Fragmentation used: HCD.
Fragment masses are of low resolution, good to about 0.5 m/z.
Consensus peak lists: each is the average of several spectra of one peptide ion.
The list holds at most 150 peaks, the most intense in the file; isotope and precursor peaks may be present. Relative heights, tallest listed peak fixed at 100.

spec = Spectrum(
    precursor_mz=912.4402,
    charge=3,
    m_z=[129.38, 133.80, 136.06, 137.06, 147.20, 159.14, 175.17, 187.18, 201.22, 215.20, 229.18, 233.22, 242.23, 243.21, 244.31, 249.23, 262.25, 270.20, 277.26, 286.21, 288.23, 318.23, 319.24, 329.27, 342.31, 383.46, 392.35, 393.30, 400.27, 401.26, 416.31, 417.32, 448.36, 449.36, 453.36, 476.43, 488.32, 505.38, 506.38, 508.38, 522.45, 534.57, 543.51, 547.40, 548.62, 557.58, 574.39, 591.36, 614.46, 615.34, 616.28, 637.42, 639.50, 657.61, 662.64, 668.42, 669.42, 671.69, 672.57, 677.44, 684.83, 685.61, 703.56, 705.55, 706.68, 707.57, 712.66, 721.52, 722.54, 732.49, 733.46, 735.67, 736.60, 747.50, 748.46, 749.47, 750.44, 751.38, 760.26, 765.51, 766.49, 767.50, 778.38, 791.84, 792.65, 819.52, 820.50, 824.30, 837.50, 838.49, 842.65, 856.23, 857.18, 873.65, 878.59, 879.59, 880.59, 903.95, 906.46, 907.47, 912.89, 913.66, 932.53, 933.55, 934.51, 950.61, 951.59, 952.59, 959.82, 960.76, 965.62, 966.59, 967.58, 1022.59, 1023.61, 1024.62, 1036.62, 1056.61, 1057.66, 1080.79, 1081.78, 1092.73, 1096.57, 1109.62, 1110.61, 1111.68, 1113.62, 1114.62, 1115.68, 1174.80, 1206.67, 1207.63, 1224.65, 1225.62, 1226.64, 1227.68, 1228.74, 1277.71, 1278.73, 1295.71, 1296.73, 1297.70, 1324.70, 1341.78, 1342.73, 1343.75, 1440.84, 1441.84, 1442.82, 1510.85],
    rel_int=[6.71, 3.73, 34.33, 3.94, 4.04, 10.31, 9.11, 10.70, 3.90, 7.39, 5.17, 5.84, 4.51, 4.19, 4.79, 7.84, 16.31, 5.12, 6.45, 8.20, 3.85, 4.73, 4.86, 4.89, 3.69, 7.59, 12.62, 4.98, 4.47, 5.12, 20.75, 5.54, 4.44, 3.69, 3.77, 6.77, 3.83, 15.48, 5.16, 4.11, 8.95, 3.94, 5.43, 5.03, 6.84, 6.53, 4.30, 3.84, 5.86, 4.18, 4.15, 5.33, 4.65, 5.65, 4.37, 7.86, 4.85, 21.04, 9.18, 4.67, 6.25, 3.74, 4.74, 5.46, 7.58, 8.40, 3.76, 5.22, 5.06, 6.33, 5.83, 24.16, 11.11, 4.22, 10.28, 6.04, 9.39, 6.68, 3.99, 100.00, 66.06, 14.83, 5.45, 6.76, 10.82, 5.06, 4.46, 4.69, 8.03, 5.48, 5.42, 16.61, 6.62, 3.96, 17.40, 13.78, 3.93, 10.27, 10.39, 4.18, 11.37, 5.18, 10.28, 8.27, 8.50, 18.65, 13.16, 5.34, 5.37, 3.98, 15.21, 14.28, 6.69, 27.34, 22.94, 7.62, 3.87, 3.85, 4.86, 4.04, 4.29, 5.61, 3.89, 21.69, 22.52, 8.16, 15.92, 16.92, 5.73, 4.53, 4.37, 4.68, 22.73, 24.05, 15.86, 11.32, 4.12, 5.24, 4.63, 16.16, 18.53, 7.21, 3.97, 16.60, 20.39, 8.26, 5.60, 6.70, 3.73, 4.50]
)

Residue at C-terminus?
Arginine (R)

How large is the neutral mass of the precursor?
It comes to 2734.299 Da, via (m/z − 1.00728) × 3.

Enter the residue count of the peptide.
A total of 25 residues.

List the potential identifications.
  GNNVDHLSLYLDVADSGSLPYGWSR [0.99]

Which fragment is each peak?
765.51 = y6 | 136.06 = Y immonium | 1022.59 = y9 | 1225.62 = y22^2 | 1224.65 = y11 | 1109.62 = y10 | 671.69 = b12^2 | 950.61 = b9 | 878.59 = y7 | 1341.78 = b12 | 262.25 = y2 | 1295.71 = y12 | 1113.62 = b10 | 505.38 = y4 | 965.62 = y8 | 951.59 = b9 iso1 | 159.14 = W immonium | 748.46 = y6-NH3 | 932.53 = b9-H2O | 750.44 = b7 | 175.17 = y1 | 286.21 = b3 | 837.50 = b8 | 668.42 = y5 | 732.49 = b7-H2O | 749.47 = y6-NH3 iso1 | 1440.84 = b13 | 838.49 = b8 iso1 | 637.42 = b6 | 506.38 = y4 iso1 | 819.52 = b8-H2O | 1207.63 = y11-NH3 | 448.36 = y3 | 1206.67 = y11-H2O | 1096.57 = b10-NH3 | 488.32 = y4-NH3

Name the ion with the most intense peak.
The identity of the m/z 765.51 peak is y6: the last 6 residues (PYGWSR), charge 1+.